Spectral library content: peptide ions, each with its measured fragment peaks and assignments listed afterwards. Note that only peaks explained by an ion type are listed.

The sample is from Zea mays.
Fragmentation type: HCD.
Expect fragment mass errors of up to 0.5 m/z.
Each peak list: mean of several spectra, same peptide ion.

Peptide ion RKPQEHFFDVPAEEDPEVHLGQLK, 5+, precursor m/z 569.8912
147.2: 83 <y1>
260.2: 99 <y2>
267.3: 53 <b2-H2O>
285.2: 69 <b2>
348.4: 119 <y6++>
388.9: 264 <b6++>
397.9: 54 <y7++>
427.3: 54 <y4-H2O>
445.3: 182 <y4>
462.5: 299 <b7++ or y8++>
511.1: 576 <y9++>
521.5: 186 <y14+++>
536.0: 156 <b8++>
558.4: 150 <y5>
559.5: 57 <y5 13C>
593.5: 999 <b9++>
643.1: 623 <b10++>
688.6: 99 <y12-H2O++>
695.5: 222 <y6>
696.5: 69 <y6 13C>
697.6: 101 <y12++>
726.8: 58 <b12++>
732.8: 80 <y13++>
781.7: 105 <y14++>
794.7: 114 <y7>
1020.6: 196 <y9>
1021.7: 106 <y9 13C>
1135.7: 52 <y10>
Est. probability: 99%